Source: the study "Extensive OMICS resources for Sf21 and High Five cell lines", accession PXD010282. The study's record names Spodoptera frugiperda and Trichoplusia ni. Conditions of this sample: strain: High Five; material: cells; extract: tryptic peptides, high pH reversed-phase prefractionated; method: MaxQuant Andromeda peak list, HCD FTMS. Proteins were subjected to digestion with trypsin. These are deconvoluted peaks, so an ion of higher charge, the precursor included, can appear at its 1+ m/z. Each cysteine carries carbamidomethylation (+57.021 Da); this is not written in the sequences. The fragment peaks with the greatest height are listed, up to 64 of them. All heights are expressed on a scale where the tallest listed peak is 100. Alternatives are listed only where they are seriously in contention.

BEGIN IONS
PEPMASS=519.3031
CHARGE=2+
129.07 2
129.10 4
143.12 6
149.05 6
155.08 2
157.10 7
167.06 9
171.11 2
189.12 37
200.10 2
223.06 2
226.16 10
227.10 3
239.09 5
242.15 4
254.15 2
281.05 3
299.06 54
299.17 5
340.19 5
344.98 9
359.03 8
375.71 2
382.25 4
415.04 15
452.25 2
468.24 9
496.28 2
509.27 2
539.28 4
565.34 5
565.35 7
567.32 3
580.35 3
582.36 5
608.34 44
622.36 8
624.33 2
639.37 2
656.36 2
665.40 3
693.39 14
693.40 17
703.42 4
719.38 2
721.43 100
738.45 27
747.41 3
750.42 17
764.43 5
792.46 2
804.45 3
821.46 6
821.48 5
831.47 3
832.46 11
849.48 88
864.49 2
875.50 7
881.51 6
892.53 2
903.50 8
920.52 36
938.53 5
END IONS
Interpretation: VGPKPELQAV - 0.99
Modifications: none | Chemical formula: C47H80N12O14 | Calculated mass: 1036.5917 Da | Bonds covered: 8 of 9 | From protein: Serine palmitoyltransferase 1 (LOC113498039, A0A7E5VZE6) | Residues: 441-450 | Precursor neutral mass: 1036.592 Da
Fragment matches: 129.10: a(2), 155.08: internal-GP, 157.10: b(2), 171.11: y(2)-H2O, 189.12: y(2), 200.10: internal-QA, 226.16: a(3), 227.10: internal-PE, 242.15: internal-LQ, 254.15: b(3), 299.17: y(3)-H2O, 340.19: internal-PEL, 382.25: b(4), 452.25: b(9)-NH3^2, 468.24: internal-PELQ, 539.28: internal-PELQA, 565.34: internal-PKPEL, 580.35: a(6), 608.34: b(6), 656.36: y(6), 693.39: internal-PKPELQ, 703.42: b(7)-H2O, 721.43: b(7), 831.47: b(8)-H2O, 832.46: b(8)-NH3, 849.48: b(8), 864.49: y(8)-NH3, 881.51: y(8), 892.53: a(9), 903.50: b(9)-NH3, 920.52: b(9), 938.53: y(9)